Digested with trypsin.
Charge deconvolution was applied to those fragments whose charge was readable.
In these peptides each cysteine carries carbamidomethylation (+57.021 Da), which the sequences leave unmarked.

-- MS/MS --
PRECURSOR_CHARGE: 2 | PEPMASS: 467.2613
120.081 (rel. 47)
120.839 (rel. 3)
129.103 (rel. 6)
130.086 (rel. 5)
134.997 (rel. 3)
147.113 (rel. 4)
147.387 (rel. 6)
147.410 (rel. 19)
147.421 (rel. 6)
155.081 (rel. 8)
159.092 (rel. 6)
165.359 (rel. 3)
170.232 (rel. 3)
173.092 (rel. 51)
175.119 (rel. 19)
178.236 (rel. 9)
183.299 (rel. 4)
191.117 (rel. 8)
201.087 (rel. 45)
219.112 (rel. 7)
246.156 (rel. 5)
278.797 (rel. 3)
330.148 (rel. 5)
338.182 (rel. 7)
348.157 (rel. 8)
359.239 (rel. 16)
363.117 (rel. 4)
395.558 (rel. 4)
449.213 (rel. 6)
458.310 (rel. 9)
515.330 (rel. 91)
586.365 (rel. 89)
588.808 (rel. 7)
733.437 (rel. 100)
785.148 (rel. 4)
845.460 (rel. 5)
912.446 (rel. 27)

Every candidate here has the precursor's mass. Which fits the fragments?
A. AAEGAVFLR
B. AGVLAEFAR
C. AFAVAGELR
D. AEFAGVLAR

It is D, AEFAGVLAR. Matched b and y ions: 1 for A, 2 for B, 2 for C and 9 for D.

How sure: almost certain, 99%
Peak assignments:
120.08	imm. F
173.09	a2
175.12	y1
191.12	int(FA-CO)
201.09	b2
219.11	int(FA)
246.16	y2
330.15	b3-H2O
348.16	b3
359.24	y3
458.31	y4
515.33	y5
586.37	y6
733.44	y7
845.46	y8-NH3